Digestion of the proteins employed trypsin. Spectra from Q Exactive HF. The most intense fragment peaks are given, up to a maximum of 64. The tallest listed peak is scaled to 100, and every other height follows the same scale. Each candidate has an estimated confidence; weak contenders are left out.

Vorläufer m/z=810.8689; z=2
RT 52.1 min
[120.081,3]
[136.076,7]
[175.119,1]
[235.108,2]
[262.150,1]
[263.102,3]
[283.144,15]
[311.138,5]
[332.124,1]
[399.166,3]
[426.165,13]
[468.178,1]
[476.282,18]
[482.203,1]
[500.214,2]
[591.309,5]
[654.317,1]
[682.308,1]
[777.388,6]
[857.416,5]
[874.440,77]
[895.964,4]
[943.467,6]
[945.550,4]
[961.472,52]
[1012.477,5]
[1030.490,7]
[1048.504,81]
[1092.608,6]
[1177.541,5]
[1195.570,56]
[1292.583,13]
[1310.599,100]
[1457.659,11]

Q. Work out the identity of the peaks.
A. 175.119 (y1); 262.150 (y2); 476.282 (y4); 591.309 (y5); 777.388 (y6); 874.440 (y7); 961.472 (y8); 1048.504 (y9); 1195.570 (y10); 1310.599 (y11); 1457.659 (y12); 311.138 (b2); 426.165 (b3); 857.416 (y7-NH3); 943.467 (y8-H2O); 1030.490 (y9-H2O); 1292.583 (y11-H2O); 283.144 (a2); 235.108 (int FS); 263.102 (int FD); 399.166 (int PWD); 500.214 (int PWDT); 120.081 (imm. F); 136.076 (imm. Y)

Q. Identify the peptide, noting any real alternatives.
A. YFDFSSPWDTLSR - near certain

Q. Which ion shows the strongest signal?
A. m/z: 1310.599 | Ion: y11 | Description: the last 11 residues (DFSSPWDTLSR), charge 1+